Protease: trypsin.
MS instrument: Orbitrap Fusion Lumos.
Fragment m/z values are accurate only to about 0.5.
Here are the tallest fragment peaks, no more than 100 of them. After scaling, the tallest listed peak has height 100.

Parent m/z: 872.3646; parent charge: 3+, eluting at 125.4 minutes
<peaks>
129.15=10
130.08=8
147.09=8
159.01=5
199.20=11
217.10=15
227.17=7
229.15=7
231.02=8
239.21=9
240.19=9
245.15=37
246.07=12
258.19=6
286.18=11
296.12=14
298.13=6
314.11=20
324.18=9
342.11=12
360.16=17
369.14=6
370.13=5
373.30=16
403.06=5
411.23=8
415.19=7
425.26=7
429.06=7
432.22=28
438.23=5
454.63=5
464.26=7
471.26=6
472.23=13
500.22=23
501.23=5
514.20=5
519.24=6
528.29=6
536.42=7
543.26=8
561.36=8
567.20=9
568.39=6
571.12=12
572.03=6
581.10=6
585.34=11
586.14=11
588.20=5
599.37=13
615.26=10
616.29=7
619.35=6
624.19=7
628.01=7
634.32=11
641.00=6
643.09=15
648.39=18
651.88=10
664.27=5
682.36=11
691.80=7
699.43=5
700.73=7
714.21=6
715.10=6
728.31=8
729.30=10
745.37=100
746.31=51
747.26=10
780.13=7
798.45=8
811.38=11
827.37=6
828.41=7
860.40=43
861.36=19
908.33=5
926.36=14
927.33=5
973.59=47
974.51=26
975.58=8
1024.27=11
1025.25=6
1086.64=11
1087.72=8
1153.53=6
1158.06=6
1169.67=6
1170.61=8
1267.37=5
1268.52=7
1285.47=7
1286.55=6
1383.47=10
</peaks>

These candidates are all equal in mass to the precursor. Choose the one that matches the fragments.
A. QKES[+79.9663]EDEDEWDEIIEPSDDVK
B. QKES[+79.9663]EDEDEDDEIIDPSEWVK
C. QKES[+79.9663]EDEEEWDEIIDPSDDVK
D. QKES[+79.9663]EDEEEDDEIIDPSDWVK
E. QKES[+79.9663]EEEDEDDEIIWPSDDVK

Final answer: B, QKES[+79.9663]EDEDEDDEIIDPSEWVK. b and y ions matched to peaks: 8 for A, 21 for B, 8 for C, 12 for D and 9 for E.

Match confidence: very high, 99%
What each peak is: y1-18 or b2^2 129.15 | y1 147.09 | imm W 159.01 | b2-18 239.21 | b5^2 342.11 | y6^2 373.30 | y3 432.22 | b8-98^2 472.23 | y4 561.36 | y10-18^2 599.37 | b10-18^2 634.32 | b10^2 643.09 | y5 648.39 | b11-98^2 651.88 | b5-18 664.27 | b5 682.36 | b6-98 699.43 | b11^2 700.73 | y6 745.37 | y6+i 746.31 | b7-98 828.41 | y7 860.40 | y7+i 861.36 | b7-18 908.33 | b7 926.36 | b7+i 927.33 | y8 973.59 | y8+i 974.51 | b8-17 1024.27 | b8-17+i 1025.25 | y9 1086.64 | y9+i 1087.72 | b10-18 1267.37 | b10 1285.47 | b10+i 1286.55 | b11-17 1383.47